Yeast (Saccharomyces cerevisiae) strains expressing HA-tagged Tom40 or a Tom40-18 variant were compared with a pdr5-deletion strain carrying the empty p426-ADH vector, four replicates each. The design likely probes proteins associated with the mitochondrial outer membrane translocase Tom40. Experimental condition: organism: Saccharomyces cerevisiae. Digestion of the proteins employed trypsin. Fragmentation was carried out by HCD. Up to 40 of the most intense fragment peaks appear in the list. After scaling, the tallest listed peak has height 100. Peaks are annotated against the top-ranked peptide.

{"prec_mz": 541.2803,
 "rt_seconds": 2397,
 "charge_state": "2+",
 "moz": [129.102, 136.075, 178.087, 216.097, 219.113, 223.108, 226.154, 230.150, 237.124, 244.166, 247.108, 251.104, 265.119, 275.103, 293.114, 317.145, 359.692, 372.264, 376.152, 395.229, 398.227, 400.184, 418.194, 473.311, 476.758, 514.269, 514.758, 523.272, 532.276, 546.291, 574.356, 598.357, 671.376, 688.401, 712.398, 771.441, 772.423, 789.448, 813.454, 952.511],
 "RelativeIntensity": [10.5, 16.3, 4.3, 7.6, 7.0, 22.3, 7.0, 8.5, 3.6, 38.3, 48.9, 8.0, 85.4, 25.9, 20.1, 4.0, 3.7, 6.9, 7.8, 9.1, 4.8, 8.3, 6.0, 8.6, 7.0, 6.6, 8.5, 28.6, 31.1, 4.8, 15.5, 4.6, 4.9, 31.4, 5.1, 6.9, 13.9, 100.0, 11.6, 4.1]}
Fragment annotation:
- y2, 244.166
- y3, 372.264
- y4, 473.311
- y5, 574.356
- y6, 688.401
- y7, 789.448
- y7++, 395.229
- y8, 952.511
- y8++, 476.758
- b2, 293.114
- y1-H2O, 129.102
- y2-H2O, 226.154
- y6-NH3, 671.376
- y7-H2O, 771.441
- y7-NH3, 772.423
- b2-H2O, 275.103
- b3-H2O, 376.152
- a2, 265.119
- parent-H2O++, 532.276
- int(TN), 216.097
- int(TK), 230.150
- int(TNT), 317.145
- int(TNTT), 418.194
- immonium Y, 136.075
Proposed peptide: (+27.99)-TYTNTTKPK
How sure: about even, 60%
Runners-up: T(+27.99)YTNTTKPK (less likely, 30%)
The doubt is over which residue is modified.
Neutral mass: 1080.546 Da